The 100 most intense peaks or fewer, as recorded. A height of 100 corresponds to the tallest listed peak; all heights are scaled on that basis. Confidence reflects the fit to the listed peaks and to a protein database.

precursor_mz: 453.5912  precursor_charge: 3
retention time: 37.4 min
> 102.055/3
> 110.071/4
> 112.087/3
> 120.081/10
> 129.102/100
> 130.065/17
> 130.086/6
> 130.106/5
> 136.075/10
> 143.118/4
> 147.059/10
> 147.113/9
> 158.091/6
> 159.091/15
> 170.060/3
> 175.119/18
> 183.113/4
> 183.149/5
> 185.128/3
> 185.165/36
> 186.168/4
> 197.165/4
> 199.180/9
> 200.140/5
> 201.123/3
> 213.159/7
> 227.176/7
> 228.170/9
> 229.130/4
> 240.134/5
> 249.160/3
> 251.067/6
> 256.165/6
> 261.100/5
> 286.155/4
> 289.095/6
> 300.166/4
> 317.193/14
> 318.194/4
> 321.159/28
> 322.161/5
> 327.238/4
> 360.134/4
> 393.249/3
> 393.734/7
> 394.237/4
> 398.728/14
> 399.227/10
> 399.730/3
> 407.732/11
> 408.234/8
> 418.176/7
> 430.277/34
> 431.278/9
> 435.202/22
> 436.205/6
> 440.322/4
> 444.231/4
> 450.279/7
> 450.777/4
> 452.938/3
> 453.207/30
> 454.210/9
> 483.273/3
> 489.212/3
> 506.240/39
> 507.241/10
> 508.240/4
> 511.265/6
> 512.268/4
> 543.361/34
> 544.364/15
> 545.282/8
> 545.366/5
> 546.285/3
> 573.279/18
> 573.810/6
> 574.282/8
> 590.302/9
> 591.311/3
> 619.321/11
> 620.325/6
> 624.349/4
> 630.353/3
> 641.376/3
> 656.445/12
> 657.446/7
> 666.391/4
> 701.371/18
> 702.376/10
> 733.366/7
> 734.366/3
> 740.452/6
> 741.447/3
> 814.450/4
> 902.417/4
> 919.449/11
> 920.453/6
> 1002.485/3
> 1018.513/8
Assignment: LVKVWNLANC(pam)K (90%)
Elemental formula: C62H103N17O15S; Mass error: -1.7 ppm; Intensity explained: 41%; Backbone bonds with an ion: 9 of 10; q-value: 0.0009; Source protein: Small ribosomal subunit protein RACK1 (RACK1, P63244); Position in protein: 173-183; Species: Homo sapiens; Observed mass: 1357.752 Da
Peak annotations: [(147.113, "y1"), (321.159, "y2"), (435.202, "y3"), (506.240, "y4"), (619.321, "y5"), (733.366, "y6"), (919.449, "y7"), (1018.513, "y8"), (573.810, "y9²⁺"), (213.159, "b2"), (440.322, "b4"), (740.452, "b6"), (129.102, "y1-H2O"), (130.086, "y1-NH3"), (418.176, "y3-NH3"), (489.212, "y4-NH3"), (902.417, "y7-NH3"), (185.165, "a2"), (327.238, "int(VKV)"), (360.134, "int(ANC(pam))"), (159.091, "imm W"), (130.106, "y1-H2O isotope"), (186.168, "a2 isotope"), (322.161, "y2 isotope"), (436.205, "y3 isotope"), (507.241, "y4 isotope"), (508.240, "y4 2nd isotope"), (620.325, "y5 isotope"), (734.366, "y6 isotope"), (920.453, "y7 isotope")]

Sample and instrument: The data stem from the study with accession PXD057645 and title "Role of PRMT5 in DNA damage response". Sample species: Homo sapiens. Digestion was done with trypsin. Measured on Orbitrap Exploris 240 (HCD).